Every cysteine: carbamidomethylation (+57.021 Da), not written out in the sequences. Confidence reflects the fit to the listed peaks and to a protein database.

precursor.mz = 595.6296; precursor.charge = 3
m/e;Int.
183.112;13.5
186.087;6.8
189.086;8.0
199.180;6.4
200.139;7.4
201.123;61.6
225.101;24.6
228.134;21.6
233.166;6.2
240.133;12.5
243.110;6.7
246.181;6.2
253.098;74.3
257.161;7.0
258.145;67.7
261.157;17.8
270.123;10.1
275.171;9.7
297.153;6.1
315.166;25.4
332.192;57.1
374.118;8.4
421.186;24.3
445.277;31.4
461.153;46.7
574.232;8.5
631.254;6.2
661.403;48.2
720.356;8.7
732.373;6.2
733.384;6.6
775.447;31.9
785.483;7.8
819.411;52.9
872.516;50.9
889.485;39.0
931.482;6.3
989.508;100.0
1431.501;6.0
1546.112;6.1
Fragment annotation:
y2-NH3	258.145
y3	332.192
y8	872.516
y4	445.277
y3-NH3	315.166
b2-CH4SO	270.123
y2	275.171
y7	785.483
y2-H2O	257.161
Peptide: WM[Oxidation]EANQHSLNILGQK - 0.90
Modifications: oxidation on M2; Calculated monoisotopic mass: 1783.8676 Da; Precursor error: -0.3 ppm; Intensity explained: 28%; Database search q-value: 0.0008; Source protein: RNA-binding protein 10 (RBM10, P98175); Protein's organism: Homo sapiens; Measured neutral mass: 1783.867 Da

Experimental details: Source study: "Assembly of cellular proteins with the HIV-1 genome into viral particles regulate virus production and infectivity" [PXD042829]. The sample was sourced from Homo sapiens. Sample conditions: strain: SupT1; material: Flag immunoprecipitate from cell lysate. Digestion protease: trypsin. Spectra from Q Exactive. Where isotope peaks gave a fragment's charge, it was converted to its singly charged m/z.